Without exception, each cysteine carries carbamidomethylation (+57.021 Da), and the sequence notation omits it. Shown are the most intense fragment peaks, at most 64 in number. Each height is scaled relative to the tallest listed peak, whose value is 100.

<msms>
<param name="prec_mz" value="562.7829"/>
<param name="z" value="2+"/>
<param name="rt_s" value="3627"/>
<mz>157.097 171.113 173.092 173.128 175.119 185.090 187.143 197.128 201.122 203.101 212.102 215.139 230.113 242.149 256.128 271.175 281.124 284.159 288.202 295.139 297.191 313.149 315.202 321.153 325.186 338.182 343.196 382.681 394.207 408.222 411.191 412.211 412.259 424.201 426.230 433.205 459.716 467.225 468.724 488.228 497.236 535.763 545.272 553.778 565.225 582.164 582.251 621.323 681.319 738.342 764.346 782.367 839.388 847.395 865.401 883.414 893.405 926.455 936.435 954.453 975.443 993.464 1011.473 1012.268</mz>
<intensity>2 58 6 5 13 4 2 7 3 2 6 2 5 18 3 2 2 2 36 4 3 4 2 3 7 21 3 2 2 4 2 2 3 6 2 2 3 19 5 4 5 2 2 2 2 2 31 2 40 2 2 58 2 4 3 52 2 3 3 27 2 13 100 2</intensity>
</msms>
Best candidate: IGATTVDEYR (prob. 99%)
PTMs: none
Mass error: +0.3 ppm
Intensity explained: 81%
Backbone bonds with an ion: 9 of 9
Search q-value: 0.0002
Cleavage: one end was not made by the enzyme
Order taken from the database: none
Fragment annotation:
b2 171.113
AT internal 173.092
TV-CO internal 173.128
y1 175.119
TT-H2O internal 185.090
TV internal 201.122
TT internal 203.101
GAT-H2O internal 212.102
GAT internal 230.113
b3 242.149
a4 315.202
y2-NH3 321.153
b4-H2O 325.186
y2 338.182
b4 343.196
y6-H2O++ 382.681
b5-H2O 426.230
y7-H2O++ 433.205
y3 467.225
y8-H2O++ 468.724
y9-H2O++ 497.236
precursor-H2O++ 553.778
y4-NH3 565.225
y4 582.251
y5 681.319
y6 782.367
y7-H2O 865.401
y7 883.414
y8-H2O 936.435
y8 954.453
y9-H2O 993.464
y9 1011.473

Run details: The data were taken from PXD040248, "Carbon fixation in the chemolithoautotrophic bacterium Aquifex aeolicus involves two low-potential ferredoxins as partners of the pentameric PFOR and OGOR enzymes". Species: Aquifex aeolicus. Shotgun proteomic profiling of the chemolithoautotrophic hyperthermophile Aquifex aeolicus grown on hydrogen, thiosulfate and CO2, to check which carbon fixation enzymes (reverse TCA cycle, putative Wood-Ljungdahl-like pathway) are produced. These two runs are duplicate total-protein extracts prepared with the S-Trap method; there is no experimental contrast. Proteins were proteolysed with trypsin. Acquired on Q Exactive with HCD.